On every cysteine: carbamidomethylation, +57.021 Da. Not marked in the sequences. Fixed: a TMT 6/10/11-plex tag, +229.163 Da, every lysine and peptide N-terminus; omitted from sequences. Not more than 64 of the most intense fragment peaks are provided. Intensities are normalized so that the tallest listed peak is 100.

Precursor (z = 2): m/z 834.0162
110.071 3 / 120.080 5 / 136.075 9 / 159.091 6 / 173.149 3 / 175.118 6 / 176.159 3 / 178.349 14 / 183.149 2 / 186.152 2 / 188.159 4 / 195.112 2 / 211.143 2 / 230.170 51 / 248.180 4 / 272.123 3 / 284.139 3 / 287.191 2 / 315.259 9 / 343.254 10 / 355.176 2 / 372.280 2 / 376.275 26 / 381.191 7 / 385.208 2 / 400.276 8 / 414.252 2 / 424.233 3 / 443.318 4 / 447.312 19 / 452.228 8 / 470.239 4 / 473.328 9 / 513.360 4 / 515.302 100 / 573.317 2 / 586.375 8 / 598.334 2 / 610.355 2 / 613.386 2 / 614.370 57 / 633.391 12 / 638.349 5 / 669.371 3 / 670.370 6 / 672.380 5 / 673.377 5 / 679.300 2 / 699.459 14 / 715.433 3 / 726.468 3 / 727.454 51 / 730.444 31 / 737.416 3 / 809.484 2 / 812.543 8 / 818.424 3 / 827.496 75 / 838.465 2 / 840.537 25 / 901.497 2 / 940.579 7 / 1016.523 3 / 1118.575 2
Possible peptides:
1. LGDVILPPWAK, 0.99
Elemental formula: C75[13C]8H133N15[15N]2O18
Calculated monoisotopic mass: 1666.0224 Da
Backbone bonds with an ion: 10 of 10
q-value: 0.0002
Precursor neutral mass: 1666.018 Da
Peak assignments:
m/z 376.275: y1
m/z 447.312: y2
m/z 633.391: y3
m/z 730.444: y4
m/z 827.496: y5
m/z 414.252: y5++
m/z 940.579: y6
m/z 343.254: b1
m/z 400.276: b2
m/z 515.302: b3
m/z 614.370: b4
m/z 727.454: b5
m/z 840.537: b6
m/z 315.259: a1
m/z 372.280: a2
m/z 586.375: a4
m/z 699.459: a5
m/z 812.543: a6
m/z 183.149: internal-LP-CO
m/z 195.112: internal-PP
m/z 211.143: internal-LP
m/z 272.123: internal-GDV
m/z 284.139: internal-PW
m/z 355.176: internal-PWA
m/z 381.191: internal-PPW
m/z 385.208: internal-GDVI
m/z 452.228: internal-PPWA
m/z 159.091: imm(W)
m/z 230.170: intact tag

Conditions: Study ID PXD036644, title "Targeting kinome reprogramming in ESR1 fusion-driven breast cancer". The study's record names Homo sapiens and Mus musculus. Sample details: material: patient-derived xenograft tumor; clinical group: ER-positive breast cancer; fraction: 04. The peptides come from proteins digested with trypsin. MS/MS on LTQ Orbitrap, fragmentation by HCD.